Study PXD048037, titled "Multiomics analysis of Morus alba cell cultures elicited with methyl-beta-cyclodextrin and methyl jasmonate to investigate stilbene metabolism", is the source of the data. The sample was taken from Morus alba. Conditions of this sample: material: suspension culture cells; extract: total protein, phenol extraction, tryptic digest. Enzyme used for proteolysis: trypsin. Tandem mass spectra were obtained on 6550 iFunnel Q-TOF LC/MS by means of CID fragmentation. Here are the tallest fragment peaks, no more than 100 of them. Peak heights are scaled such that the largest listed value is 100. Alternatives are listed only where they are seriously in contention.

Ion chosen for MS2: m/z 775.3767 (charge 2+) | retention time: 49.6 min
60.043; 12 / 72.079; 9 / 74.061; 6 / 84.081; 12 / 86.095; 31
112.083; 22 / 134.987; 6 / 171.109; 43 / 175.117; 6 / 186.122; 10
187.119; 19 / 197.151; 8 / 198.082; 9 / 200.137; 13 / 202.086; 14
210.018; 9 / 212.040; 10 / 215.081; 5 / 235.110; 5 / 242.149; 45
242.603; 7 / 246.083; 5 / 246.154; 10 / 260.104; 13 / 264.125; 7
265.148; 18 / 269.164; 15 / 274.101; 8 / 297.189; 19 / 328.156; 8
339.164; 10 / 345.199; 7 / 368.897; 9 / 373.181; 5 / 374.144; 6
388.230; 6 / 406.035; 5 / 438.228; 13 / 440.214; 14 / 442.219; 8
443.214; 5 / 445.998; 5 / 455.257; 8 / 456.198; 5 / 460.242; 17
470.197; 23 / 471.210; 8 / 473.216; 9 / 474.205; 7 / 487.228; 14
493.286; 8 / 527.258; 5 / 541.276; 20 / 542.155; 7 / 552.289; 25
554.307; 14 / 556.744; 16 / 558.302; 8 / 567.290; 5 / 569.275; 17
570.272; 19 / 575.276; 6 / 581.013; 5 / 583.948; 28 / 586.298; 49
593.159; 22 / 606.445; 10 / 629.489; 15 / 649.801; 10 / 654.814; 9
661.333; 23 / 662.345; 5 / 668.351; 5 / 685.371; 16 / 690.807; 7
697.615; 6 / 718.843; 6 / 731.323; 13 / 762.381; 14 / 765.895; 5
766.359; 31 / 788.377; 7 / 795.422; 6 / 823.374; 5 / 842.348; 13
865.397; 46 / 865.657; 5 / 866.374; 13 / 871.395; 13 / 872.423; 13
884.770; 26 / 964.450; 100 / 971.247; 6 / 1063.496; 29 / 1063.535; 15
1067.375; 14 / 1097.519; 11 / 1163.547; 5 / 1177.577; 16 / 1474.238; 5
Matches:
  IGAMNVVCTSADAAAR 0.99
Formula: C62H108N20O22S2 | Error: -0.0 ppm | Cleavages seen: 11 of 15 | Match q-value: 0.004 | Source protein: Aspartate aminotransferase (L484_014455, W9QJN2) | Protein positions: 336-351 | Residues the ladder does not order: G2-A3, S10-D12
Labelled peaks:
y10: 964.450
b6: 586.298
y9: 865.397
b3: 242.149
immonium L/I: 86.095
precursor-18^2+: 766.359
y7: 661.333
b6-17: 569.275
y12: 1177.577
b7: 685.371
y11: 1063.535
y8: 762.381
b5: 487.228
int(GAM): 260.104
y2: 246.154
y13^2+: 654.814
immonium V: 72.079
b8: 788.377
immonium T: 74.061
y15^2+: 718.843
y4: 388.230
y1: 175.117
b7-17: 668.351
y8-17^2+: 373.181